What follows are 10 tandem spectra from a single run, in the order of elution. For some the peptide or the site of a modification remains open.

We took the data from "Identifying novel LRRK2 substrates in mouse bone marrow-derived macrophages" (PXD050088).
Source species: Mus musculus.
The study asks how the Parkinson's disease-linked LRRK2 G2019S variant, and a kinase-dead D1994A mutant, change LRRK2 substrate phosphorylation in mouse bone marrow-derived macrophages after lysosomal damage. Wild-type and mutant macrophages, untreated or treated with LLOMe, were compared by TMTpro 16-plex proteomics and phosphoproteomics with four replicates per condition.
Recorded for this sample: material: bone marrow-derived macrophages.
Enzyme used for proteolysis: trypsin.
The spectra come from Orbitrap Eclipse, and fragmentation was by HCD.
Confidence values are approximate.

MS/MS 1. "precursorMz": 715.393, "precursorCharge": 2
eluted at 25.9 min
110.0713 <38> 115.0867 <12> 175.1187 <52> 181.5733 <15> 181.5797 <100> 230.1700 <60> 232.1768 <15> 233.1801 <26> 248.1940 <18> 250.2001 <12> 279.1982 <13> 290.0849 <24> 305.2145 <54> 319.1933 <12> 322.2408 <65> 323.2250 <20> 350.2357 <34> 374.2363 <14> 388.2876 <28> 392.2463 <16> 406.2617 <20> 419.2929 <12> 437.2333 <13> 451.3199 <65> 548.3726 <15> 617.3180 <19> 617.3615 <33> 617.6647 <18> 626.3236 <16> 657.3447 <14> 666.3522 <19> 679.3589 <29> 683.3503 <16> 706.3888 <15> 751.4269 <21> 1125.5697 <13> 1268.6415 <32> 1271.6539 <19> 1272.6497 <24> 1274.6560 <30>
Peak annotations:
451.3199,y1
751.4269,y4
406.2617,b1
679.3589,b4
706.3888,p-H2O^2+
305.2145,intact tag
Top candidate: [TMTpro]-TSADGNEK[TMTpro]
Confidence in the match: 55%
Precursor neutral mass: 1428.771 Da

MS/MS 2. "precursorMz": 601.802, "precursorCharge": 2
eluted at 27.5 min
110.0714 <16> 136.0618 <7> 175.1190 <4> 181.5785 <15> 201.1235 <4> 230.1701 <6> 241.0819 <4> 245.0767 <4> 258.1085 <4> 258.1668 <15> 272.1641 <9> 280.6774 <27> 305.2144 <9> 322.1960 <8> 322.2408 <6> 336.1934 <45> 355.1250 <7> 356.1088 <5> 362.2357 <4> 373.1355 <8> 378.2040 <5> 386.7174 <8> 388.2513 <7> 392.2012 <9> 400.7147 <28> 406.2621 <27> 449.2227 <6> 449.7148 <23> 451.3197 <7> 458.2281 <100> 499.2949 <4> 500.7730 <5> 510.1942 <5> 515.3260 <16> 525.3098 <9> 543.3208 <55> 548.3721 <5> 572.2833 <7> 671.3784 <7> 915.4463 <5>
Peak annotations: no assignments
Top candidate: no confident match
Precursor neutral mass: 1201.589 Da

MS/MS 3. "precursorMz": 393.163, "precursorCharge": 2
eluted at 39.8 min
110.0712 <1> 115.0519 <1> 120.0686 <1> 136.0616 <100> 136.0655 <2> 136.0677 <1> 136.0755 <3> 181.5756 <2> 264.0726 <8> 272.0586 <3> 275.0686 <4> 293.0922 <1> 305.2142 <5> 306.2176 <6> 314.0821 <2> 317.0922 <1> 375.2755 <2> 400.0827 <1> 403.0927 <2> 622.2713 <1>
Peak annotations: no assignments
Top candidate: unknown
Precursor neutral mass: 784.311 Da

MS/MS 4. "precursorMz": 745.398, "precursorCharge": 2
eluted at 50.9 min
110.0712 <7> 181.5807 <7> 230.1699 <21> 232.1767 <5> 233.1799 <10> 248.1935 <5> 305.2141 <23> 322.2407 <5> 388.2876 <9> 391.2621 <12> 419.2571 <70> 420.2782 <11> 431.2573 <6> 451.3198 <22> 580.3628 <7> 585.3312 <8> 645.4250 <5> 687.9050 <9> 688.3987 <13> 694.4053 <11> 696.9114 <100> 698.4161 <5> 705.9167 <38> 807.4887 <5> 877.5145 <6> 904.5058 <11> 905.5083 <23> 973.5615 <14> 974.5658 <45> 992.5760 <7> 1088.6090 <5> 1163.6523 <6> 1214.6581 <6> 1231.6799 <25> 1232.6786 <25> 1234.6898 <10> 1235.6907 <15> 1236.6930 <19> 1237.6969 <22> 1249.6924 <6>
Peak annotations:
451.3198,y1
580.3628,y2
694.4053,y3
807.4887,y4
419.2571,b1
973.5615,y6-H3PO4
585.3312,b3-H3PO4
698.4161,b4-H3PO4
391.2621,a1
305.2141,intact tag
Top candidate: [TMTpro]-NPS[Phospho]INEK[TMTpro]
Confidence in the match: 90%
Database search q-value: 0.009
Taxon: Mus musculus
Precursor neutral mass: 1488.781 Da
Residues whose order the peaks leave open: P2-S3

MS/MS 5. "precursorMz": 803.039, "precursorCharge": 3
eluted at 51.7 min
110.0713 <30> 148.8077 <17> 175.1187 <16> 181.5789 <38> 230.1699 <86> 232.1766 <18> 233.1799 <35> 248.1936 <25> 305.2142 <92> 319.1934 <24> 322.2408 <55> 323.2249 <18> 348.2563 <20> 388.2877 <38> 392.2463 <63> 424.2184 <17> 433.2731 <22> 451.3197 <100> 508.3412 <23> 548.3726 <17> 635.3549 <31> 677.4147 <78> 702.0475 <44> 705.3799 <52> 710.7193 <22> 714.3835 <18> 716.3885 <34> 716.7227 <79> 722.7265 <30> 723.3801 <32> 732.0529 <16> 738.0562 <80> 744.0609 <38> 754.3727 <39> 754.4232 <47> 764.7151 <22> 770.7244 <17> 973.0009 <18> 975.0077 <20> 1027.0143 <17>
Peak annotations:
451.3197,y1
677.4147,y3
433.2731,b1
305.2142,intact tag
Top candidate: [TMTpro]-QTSRQM[Oxidation]S[Phospho]LC[Carbamidomethyl]GT[Phospho]PEK[TMTpro]
Confidence in the match: 15%
Runners-up: [TMTpro]-QTS[Phospho]RQM[Oxidation]SLC[Carbamidomethyl]GT[Phospho]PEK[TMTpro], probability 10%; [TMTpro]-QT[Phospho]SRQM[Oxidation]SLC[Carbamidomethyl]GT[Phospho]PEK[TMTpro], probability 5%
Precursor neutral mass: 2406.095 Da

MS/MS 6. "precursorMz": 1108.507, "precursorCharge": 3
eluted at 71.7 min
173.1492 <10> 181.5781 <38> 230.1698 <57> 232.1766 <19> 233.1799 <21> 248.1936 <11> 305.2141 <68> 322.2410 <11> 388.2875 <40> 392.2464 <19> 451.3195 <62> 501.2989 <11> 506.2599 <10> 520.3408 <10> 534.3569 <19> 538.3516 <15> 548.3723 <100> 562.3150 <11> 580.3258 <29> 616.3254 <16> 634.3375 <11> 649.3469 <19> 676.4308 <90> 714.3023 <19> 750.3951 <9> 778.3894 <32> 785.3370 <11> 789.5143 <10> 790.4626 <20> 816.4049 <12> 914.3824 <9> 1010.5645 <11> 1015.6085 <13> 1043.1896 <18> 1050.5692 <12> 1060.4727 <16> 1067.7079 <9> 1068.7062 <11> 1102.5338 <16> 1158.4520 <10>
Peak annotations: no assignments
Top candidate: not identified
Precursor neutral mass: 3322.499 Da

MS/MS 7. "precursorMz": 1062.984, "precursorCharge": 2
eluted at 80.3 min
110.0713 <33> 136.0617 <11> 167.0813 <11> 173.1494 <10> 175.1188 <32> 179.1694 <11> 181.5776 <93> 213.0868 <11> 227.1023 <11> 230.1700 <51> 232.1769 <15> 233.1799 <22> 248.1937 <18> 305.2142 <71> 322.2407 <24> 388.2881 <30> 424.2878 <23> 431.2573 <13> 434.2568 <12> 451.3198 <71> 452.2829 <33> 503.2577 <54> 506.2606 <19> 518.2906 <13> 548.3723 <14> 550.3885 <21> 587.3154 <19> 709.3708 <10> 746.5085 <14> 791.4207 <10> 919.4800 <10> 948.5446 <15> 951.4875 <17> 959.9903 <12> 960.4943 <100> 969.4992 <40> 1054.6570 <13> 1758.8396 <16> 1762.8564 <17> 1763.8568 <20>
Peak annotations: no assignments
Top candidate: no confident match
Precursor neutral mass: 2123.953 Da

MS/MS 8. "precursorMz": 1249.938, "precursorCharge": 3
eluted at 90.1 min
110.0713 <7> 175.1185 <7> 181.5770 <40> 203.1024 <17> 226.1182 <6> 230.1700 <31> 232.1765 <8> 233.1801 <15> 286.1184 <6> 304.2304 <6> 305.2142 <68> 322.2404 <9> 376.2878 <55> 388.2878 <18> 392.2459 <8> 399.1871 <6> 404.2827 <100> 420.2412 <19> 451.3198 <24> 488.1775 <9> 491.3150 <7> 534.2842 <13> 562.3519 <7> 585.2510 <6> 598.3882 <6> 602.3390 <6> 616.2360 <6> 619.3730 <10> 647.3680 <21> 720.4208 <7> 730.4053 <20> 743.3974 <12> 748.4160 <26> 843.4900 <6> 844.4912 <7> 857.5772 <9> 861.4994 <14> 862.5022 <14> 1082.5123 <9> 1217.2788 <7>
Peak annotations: no assignments
Top candidate: none found
Precursor neutral mass: 3746.792 Da

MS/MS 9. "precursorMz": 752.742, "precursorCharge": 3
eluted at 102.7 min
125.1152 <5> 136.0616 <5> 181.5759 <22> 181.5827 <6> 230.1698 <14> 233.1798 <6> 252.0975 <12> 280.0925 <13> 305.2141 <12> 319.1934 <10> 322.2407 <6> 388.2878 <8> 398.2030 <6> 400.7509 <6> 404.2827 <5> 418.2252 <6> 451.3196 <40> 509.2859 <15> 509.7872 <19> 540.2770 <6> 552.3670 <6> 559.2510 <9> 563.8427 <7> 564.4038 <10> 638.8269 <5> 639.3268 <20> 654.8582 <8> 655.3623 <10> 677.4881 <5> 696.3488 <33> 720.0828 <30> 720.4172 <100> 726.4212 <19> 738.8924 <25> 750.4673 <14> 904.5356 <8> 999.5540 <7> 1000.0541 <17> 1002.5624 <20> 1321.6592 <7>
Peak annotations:
451.3196,y1
564.4038,y2
305.2141,intact tag
Top candidate: [TMTpro]-DIEQLQMDNVMAIK[TMTpro]
Confidence in the match: 55%
Precursor neutral mass: 2255.204 Da

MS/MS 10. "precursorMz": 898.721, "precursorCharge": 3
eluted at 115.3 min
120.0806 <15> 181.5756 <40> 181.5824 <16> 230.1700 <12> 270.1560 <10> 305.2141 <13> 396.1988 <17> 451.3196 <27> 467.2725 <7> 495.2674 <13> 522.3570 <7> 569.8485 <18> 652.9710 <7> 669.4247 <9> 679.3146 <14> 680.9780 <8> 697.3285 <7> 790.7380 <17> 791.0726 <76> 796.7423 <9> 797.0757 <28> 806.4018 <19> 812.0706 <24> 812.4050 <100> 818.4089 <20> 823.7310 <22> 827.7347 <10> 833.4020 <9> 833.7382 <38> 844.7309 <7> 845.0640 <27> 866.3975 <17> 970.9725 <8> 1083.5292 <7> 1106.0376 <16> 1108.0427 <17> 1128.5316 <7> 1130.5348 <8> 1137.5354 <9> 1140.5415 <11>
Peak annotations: no assignments
Top candidate: none found
Precursor neutral mass: 2693.141 Da